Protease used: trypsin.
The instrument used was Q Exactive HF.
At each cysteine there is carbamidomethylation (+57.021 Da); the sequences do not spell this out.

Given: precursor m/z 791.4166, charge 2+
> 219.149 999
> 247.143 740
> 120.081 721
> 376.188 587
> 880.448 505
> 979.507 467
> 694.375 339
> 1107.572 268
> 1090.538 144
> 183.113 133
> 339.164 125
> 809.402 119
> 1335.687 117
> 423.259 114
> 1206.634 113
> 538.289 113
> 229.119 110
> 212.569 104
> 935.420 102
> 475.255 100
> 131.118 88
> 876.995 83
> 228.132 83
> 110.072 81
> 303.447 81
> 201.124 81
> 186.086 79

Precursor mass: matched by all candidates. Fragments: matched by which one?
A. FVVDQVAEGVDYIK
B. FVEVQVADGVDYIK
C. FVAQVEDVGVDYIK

B = FVEVQVADGVDYIK.

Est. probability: 90%
Interpreted peaks: 219.149 a2; 247.143 b2; 120.081 immonium F; 376.188 b3; 880.448 y8; 979.507 y9; 694.375 y6; 1107.572 y10; 1090.538 y10-17; 809.402 y7; 1335.687 y12; 423.259 y3; 1206.634 y11; 538.289 y4; 229.119 VE internal; 475.255 b4; 228.132 VQ internal; 201.124 VE-28 internal